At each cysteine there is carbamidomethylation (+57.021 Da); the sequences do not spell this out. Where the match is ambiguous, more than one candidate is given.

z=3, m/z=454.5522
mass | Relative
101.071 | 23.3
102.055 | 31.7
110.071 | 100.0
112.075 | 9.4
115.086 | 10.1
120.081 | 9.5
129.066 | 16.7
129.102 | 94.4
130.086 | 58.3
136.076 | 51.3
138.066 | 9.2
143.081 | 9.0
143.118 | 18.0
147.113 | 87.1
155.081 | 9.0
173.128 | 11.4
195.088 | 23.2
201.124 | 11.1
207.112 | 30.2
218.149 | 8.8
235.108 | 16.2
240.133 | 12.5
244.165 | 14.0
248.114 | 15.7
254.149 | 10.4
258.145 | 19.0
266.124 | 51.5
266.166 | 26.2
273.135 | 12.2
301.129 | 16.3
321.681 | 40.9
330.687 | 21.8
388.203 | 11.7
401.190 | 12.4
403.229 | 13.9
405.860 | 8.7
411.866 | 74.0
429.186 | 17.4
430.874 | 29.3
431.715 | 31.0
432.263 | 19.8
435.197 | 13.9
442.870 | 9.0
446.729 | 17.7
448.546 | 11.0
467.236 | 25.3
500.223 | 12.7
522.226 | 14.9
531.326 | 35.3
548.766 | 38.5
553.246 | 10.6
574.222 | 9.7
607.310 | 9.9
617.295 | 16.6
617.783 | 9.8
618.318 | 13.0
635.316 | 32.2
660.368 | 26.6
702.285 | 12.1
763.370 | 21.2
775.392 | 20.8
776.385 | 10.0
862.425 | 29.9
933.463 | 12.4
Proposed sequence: AGHYASDEVREK
Est. probability: 99%
Modified residues: none | Molecular formula: C57H88N18O21 | Intensity explained: 76% | Source protein: Spectrin alpha chain, non-erythrocytic 1 (SPTAN1, Q13813) | Position in protein: 430-441 | Protein's organism: Homo sapiens | Measured neutral mass: 1360.635 Da | Order not fixed by the main ion series: V9-E11
Fragment ions:
101.071: a2
102.055: E immonium
110.071: H immonium
129.066: b2
129.102: y1-H2O
130.086: y1-NH3
136.076: Y immonium
147.113: y1
195.088: int GH
207.112: int YA-CO
235.108: int YA
248.114: b3-H2O
258.145: y2-H2O
266.124: b3
266.166: y4++
273.135: int HY-CO
301.129: int HY
321.681: y5-H2O++
330.687: y5++
388.203: y6++
401.190: a4
411.866: y10+++
429.186: b4
430.874: y11+++
431.715: y7++
448.546: prec-H2O+++
467.236: y8++
500.223: b5
531.326: y4
548.766: y9++
617.295: y10++
660.368: y5
702.285: b7
775.392: y6
862.425: y7
933.463: y8

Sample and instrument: Derived from Homo sapiens. The fragments were produced by HCD.